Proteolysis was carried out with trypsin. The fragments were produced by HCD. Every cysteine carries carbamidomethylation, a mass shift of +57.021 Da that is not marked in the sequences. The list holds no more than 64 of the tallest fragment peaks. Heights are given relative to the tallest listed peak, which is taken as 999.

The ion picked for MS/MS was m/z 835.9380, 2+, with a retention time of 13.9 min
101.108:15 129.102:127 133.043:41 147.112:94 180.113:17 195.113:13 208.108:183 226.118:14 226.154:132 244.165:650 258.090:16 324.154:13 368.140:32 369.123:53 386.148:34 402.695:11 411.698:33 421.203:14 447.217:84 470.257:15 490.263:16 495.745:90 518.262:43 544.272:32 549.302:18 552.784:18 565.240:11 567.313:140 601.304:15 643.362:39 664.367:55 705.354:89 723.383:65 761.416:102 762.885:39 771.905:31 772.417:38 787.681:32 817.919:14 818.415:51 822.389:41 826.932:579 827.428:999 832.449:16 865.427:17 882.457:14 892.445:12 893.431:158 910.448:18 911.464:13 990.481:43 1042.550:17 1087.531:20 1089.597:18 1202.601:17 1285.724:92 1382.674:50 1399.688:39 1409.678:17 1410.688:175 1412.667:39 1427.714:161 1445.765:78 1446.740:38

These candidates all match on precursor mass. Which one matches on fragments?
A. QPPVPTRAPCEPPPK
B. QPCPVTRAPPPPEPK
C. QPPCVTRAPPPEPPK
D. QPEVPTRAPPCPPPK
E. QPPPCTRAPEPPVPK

B - QPCPVTRAPPPPEPK. Matched b and y ions: 10 for A, 20 for B, 17 for C, 8 for D and 8 for E.

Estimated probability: 0.99
Labelled peaks: immonium K (101.108); y1-H2O (129.102); immonium C(cam) (133.043); y1 (147.112); internal PP (195.113); b2-H2O (208.108); b2 (226.118); y2-H2O (226.154); y2 (244.165); internal PC (258.090); internal PPE (324.154); b3-H2O (368.140); b3-NH3 (369.123); b3 (386.148); b7-NH3 2+ (411.698); b8-NH3 2+ (447.217); y4 (470.257); b9-NH3 2+ (495.745); internal PPPPE (518.262); b10-NH3 2+ (544.272); y5-H2O (549.302); b10 2+ (552.784); b5-NH3 (565.240); y5 (567.313); b11 2+ (601.304); y12 2+ (643.362); y6 (664.367); b13-H2O 2+ (705.354); y13 2+ (723.383); y7 (761.416); b14 2+ (762.885); y14 2+ (771.905); b7-NH3 (822.389); precursor-H2O 2+ (826.932); precursor-NH3 2+ (827.428); y8 (832.449); a8 (882.457); b8-H2O (892.445); b8-NH3 (893.431); b8 (910.448); b9-NH3 (990.481); b10-NH3 (1087.531); y10 (1089.597); y12 (1285.724); b13-H2O (1409.678); b13-NH3 (1410.688); b13 (1427.714); y13 (1445.765)